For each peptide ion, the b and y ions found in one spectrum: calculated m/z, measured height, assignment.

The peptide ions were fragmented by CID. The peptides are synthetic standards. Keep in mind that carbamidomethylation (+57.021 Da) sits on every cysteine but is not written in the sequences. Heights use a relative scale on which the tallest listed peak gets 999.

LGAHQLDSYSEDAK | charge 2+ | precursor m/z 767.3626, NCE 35
646.791   999 <y11(2+)>
1027.458   888 <y9>
914.374   619 <y8>
1316.575   612 <b12>
799.347   594 <y7>
1155.516   514 <y10>
735.378   479 <b7>
507.267   311 <b5>
620.352   308 <b6>
682.310   241 <y12(2+)>
379.209   207 <b4>
1387.612   197 <b13>
549.251   182 <y5>
985.474   175 <b9>
712.315   123 <y6>
710.821   123 <y13(2+)>
1201.548   119 <b11>
822.410   93 <b8>
658.791   75 <b12(2+)>
333.177   70 <y3>
1072.506   63 <b10>
462.219   55 <y4>
1292.575   54 <y11>
218.150   46 <y2>
694.310   38 <b13(2+)>
578.262   14 <y10(2+)>
601.278   12 <b11(2+)>
493.241   11 <b9(2+)>
536.757   10 <b10(2+)>
1363.612   9 <y12>
368.193   5 <b7(2+)>
457.691   2 <y8(2+)>
242.150   1 <b3>

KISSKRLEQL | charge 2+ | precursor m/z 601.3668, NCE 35
960.547   999 <y8>
537.319   913 <y9(2+)>
535.819   754 <b9(2+)>
480.777   532 <y8(2+)>
942.573   352 <b8>
1073.631   227 <y9>
471.790   164 <b8(2+)>
873.515   159 <y7>
242.186   145 <b2>
658.388   135 <y5>
786.483   97 <y6>
813.531   73 <b7>
700.446   58 <b6>
260.160   57 <y2>
502.287   28 <y4>
416.250   25 <b4>
329.218   22 <b3>
437.261   22 <y7(2+)>
407.269   17 <b7(2+)>
389.203   13 <y3>
393.745   6 <y6(2+)>
350.727   2 <b6(2+)>
1070.632   2 <b9>

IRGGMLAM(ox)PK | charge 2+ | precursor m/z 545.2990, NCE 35
846.432   999 <b8>
244.166   446 <y2>
699.397   273 <b7>
820.406   170 <y8>
488.757   122 <y9(2+)>
628.360   110 <b6>
462.238   91 <y4>
472.246   76 <b9(2+)>
515.276   69 <b5>
391.201   68 <y3>
270.192   63 <b2>
327.214   62 <b3>
943.485   46 <b9>
706.363   32 <y6>
575.322   29 <y5>
350.202   22 <b7(2+)>
763.384   17 <y7>
258.142   9 <b5(2+)>
288.165   8 <y5(2+)>
384.235   7 <b4>
410.706   6 <y8(2+)>
353.685   5 <y6(2+)>
382.196   1 <y7(2+)>
976.507   1 <y9>

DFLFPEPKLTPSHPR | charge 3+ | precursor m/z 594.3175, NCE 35
629.849   999 <y11(2+)>
703.383   548 <y12(2+)>
759.925   490 <y13(2+)>
376.187   221 <b3>
523.255   152 <b4>
263.103   151 <b2>
694.363   42 <y6>
516.801   40 <y9(2+)>
297.161   33 <y5(2+)>
496.263   20 <y4>
1188.630   15 <b10>
581.322   13 <y10(2+)>
272.172   12 <y2>
755.390   10 <b13(2+)>
544.295   10 <b9(2+)>
409.231   8 <y3>
807.447   7 <y7>
175.119   7 <y1>
1087.582   6 <b9>
749.350   4 <b6>
1032.595   4 <y9>
974.498   3 <b8>
686.861   2 <b12(2+)>
487.753   2 <b8(2+)>
803.917   2 <b14(2+)>
643.345   1 <b11(2+)>
205.119   1 <y3(2+)>
468.275   1 <y8(2+)>
593.315   1 <y5>
935.542   1 <y8>
1161.637   1 <y10>
846.403   1 <b7>

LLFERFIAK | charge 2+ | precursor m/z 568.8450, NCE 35
910.515   999 <y7>
455.761   834 <y7(2+)>
990.577   816 <b8>
919.540   803 <b7>
512.303   454 <y8(2+)>
634.404   262 <y5>
218.150   237 <y2>
763.446   208 <y6>
806.456   160 <b6>
227.175   157 <b2>
659.388   82 <b5>
503.286   67 <b4>
478.302   63 <y4>
374.244   45 <b3>
1023.599   37 <y8>
331.234   28 <y3>
403.732   18 <b6(2+)>
495.792   15 <b8(2+)>
317.705   8 <y5(2+)>
330.197   6 <b5(2+)>

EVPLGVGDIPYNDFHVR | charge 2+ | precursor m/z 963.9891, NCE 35
1047.501   999 <y8>
1332.633   298 <y11>
1160.585   230 <y9>
880.477   221 <b9>
652.366   75 <b7>
558.315   72 <y4>
1275.612   58 <y10>
595.345   53 <b6>
1488.723   52 <y13>
1431.702   36 <y12>
787.385   32 <y6>
767.393   32 <b8>
673.342   25 <y5>
496.277   23 <b5>
411.246   22 <y3>
950.448   18 <y7>
1752.859   16 <b16>
666.820   15 <y11(2+)>
1698.860   15 <y15>
524.254   12 <y8(2+)>
1369.663   10 <b13>
1601.807   9 <y14>
1653.791   9 <b15>
580.796   9 <y9(2+)>
1516.732   7 <b14>
1140.594   7 <b11>
1254.636   5 <b12>
638.309   4 <y10(2+)>
439.255   4 <b4>
274.187   3 <y2>
326.171   3 <b3>
977.530   1 <b10>

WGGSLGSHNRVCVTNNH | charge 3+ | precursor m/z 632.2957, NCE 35
697.821   999 <y12(2+)>
826.390   920 <y15(2+)>
754.363   680 <y13(2+)>
557.265   620 <y9(2+)>
501.246   325 <b5>
797.879   320 <y14(2+)>
744.309   259 <y6>
526.755   256 <b10(2+)>
558.267   255 <b6>
625.794   233 <y10(2+)>
485.210   222 <y4>
669.310   188 <y11(2+)>
576.289   186 <b11(2+)>
705.838   168 <b13(2+)>
813.384   160 <b15(2+)>
584.279   159 <y5>
782.358   153 <b8>
500.243   123 <y8(2+)>
843.378   119 <y7>
301.130   101 <b3>
244.108   97 <b2>
270.120   72 <y2>
388.162   71 <b4>
756.362   62 <b14(2+)>
656.304   60 <b12(2+)>
372.658   59 <y6(2+)>
384.163   48 <y3>
896.401   47 <b9>
448.704   46 <b9(2+)>
422.193   41 <y7(2+)>
645.299   25 <b7>
999.479   23 <y8>
1052.502   18 <b10>
1151.570   14 <b11>
1113.522   10 <y9>
1394.634   5 <y12>
1250.581   2 <y10>
1410.670   1 <b13>

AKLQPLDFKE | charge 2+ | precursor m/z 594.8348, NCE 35
748.388   999 <y6>
766.446   938 <b7>
423.224   649 <y3>
989.530   406 <y8>
276.155   236 <y2>
521.308   236 <b9(2+)>
913.514   212 <b8>
441.282   186 <b4>
876.446   113 <y7>
651.335   107 <y5>
651.419   107 <b6>
1041.609   101 <b9>
538.251   76 <y4>
538.335   76 <b5>
313.223   67 <b3>
200.139   59 <b2>
326.171   50 <y5(2+)>
326.213   50 <b6(2+)>
559.316   35 <y9(2+)>
495.269   9 <y8(2+)>
438.727   5 <y7(2+)>
374.697   5 <y6(2+)>
457.261   4 <b8(2+)>
269.671   3 <b5(2+)>
383.727   2 <b7(2+)>
1117.625   1 <y9>

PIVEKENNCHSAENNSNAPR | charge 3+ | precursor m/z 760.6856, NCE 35
921.401   999 <y16(2+)>
1059.481   693 <y10>
972.449   565 <y9>
772.370   430 <y7>
901.412   420 <y8>
654.804   287 <b11(2+)>
792.832   285 <y14(2+)>
611.288   276 <b10(2+)>
439.255   217 <b4>
658.327   212 <y6>
598.774   211 <y11(2+)>
678.789   184 <y12(2+)>
811.865   170 <b14(2+)>
544.284   168 <y5>
310.213   137 <b3>
567.350   125 <b5>
1084.509   108 <b9>
1196.540   99 <y11>
272.172   95 <y2>
696.393   90 <b6>
868.886   89 <b15(2+)>
924.479   70 <b8>
735.811   70 <y13(2+)>
457.252   67 <y4>
343.209   60 <y3>
810.436   54 <b7>
1221.568   40 <b10>
1053.469   36 <b19(2+)>
486.728   30 <y9(2+)>
1356.571   20 <y12>
530.244   17 <y10(2+)>
229.130   16 <y4(2+)>
1470.614   15 <y13>
451.210   13 <y8(2+)>
754.844   10 <b13(2+)>
1584.657   10 <y14>
1379.637   6 <b12>
1308.600   5 <b11>
386.688   4 <y7(2+)>
1713.699   3 <y15>
329.667   2 <y6(2+)>
284.179   1 <b5(2+)>
1508.680   1 <b13>
1841.794   1 <y16>
1622.723   1 <b14>

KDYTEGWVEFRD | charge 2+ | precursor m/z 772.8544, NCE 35
908.426   999 <y7>
706.336   528 <b11(2+)>
437.214   509 <y3>
1416.607   490 <y11>
665.325   433 <y5>
1301.580   428 <y10>
1037.469   396 <y8>
1108.495   386 <b9>
566.257   380 <y4>
1138.516   336 <y9>
851.405   232 <y6>
979.452   230 <b8>
637.283   227 <b5>
880.384   187 <b7>
407.193   96 <b3>
490.230   80 <b8(2+)>
694.304   77 <b6>
244.129   62 <b2>
508.240   59 <b4>
1255.563   46 <b10>
290.146   38 <y2>
628.285   23 <b10(2+)>
426.206   15 <y6(2+)>
651.293   9 <y10(2+)>
519.238   7 <y8(2+)>

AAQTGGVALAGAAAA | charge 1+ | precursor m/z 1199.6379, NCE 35
1110.590   999 <b14>
1039.553   600 <b13>
968.516   359 <b12>
1128.601   253 <y14>
897.479   182 <b11>
769.420   102 <b9>
840.457   51 <b10>
615.346   29 <y8>
544.309   24 <y7>
656.336   22 <b8>
929.505   15 <y12>
585.299   15 <b7>
1057.564   14 <y13>
431.225   8 <y6>
771.436   7 <y10>
828.457   6 <y11>
714.414   4 <y9>
429.209   2 <b5>

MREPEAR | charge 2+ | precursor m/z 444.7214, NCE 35
643.287   999 <b5>
246.156   872 <y2>
417.191   355 <b3>
601.294   280 <y5>
472.251   237 <y4>
175.119   214 <y1>
714.324   142 <b6>
288.149   99 <b2>
379.201   71 <y6(2+)>
375.199   52 <y3>
301.151   47 <y5(2+)>
514.244   43 <b4>
322.147   33 <b5(2+)>
757.395   7 <y6>

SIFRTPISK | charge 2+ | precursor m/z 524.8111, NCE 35
815.477   999 <b7>
848.499   416 <y7>
234.145   370 <y2>
902.509   365 <b8>
424.753   331 <y7(2+)>
605.341   147 <b5>
444.282   127 <y4>
504.293   119 <b4>
481.295   97 <y8(2+)>
701.430   88 <y6>
702.393   82 <b6>
201.123   79 <b2>
451.758   71 <b8(2+)>
545.329   53 <y5>
351.700   30 <b6(2+)>
408.242   20 <b7(2+)>
347.229   19 <y3>
348.192   18 <b3>
303.174   17 <b5(2+)>
351.219   11 <y6(2+)>
147.113   3 <y1>
961.583   1 <y8>
273.168   1 <y5(2+)>

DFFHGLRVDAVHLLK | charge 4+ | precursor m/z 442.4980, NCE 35
453.274   999 <y12(3+)>
610.877   584 <y11(2+)>
407.587   400 <y11(3+)>
547.230   320 <b4>
465.570   271 <b12(3+)>
629.322   227 <b11(2+)>
263.103   184 <b2>
544.270   170 <b9(2+)>
579.788   157 <b10(2+)>
373.281   152 <y3>
255.674   130 <y4(2+)>
340.726   128 <y6(2+)>
540.960   113 <b14(3+)>
510.340   102 <y4>
697.852   95 <b12(2+)>
680.445   84 <y6>
679.407   77 <y12(2+)>
551.319   68 <y14(3+)>
260.197   57 <y2>
147.113   50 <y1>
447.774   49 <y8(2+)>
410.171   42 <b3>
754.394   38 <b13(2+)>
388.580   33 <y10(3+)>
227.487   22 <y6(3+)>
609.408   20 <y5>
398.240   20 <y7(2+)>
486.756   20 <b8(2+)>
419.884   18 <b11(3+)>
525.825   16 <y9(2+)>
582.367   11 <y10(2+)>
305.208   11 <y5(2+)>
350.885   11 <y9(3+)>
187.144   11 <y3(2+)>
386.861   8 <b10(3+)>
363.182   7 <b9(3+)>
298.852   6 <y8(3+)>
604.251   6 <b5>
170.785   6 <y4(3+)>
359.171   6 <b6(2+)>
1158.569   4 <b10>
717.336   4 <b6>
437.222   4 <b7(2+)>
274.119   2 <b4(2+)>
795.472   2 <y7>
873.437   1 <b7>
972.505   1 <b8>
291.817   1 <b7(3+)>
265.829   1 <y7(3+)>
1257.637   1 <b11>
1087.532   1 <b9>
894.541   1 <y8>
826.475   1 <y14(2+)>
1050.642   1 <y9>